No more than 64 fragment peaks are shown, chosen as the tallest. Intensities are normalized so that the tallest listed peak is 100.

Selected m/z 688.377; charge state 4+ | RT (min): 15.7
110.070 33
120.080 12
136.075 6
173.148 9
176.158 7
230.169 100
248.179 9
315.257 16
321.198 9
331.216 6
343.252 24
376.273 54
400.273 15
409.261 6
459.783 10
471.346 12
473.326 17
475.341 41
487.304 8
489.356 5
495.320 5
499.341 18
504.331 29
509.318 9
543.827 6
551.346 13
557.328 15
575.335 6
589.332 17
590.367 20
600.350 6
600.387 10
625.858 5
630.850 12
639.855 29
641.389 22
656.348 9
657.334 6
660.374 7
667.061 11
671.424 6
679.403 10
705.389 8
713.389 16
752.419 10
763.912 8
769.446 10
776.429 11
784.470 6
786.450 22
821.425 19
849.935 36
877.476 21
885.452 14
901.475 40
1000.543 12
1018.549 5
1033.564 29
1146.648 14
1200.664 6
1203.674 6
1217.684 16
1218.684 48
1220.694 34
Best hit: [TMT6plex]-K[TMT6plex]TETVC[Carbamidomethyl]TFTDGALVQHQK[TMT6plex]
Confidence: confident
Mods: a TMT 6/10/11-plex tag on the N-terminus, a TMT 6/10/11-plex tag on K1, carbamidomethylation on C6 and a TMT 6/10/11-plex tag on K18 | Elemental formula: C112[13C]12H203N28[15N]3O36S | Monoisotopic mass: 2749.5041 Da | Share of listed intensity explained: 44% | Backbone bonds with an ion: 14 of 17 | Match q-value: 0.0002 | Observed mass: 2749.479 Da
Assignments: imm. H at 110.070, imm. F at 120.080, cleaved tag at 230.169, y3++ at 321.198, y1 at 376.273, b3++ at 409.261, b4++ at 459.783, y2-NH3 at 487.304, y2 at 504.331, b5++ at 509.318, b6++ at 589.332, b7-H2O++ at 630.850, b7++ at 639.855, y3 at 641.389, b8++ at 713.389, y4-NH3 at 752.419, b9++ at 763.912, y4 at 769.446, b10++ at 821.425, b11++ at 849.935, b12++ at 885.452

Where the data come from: They suggest casein labelled with tandem mass tags (TMT) and measured in four runs, possibly as a method or standard test. The protease used was trypsin. MS2 fragmentation method: HCD.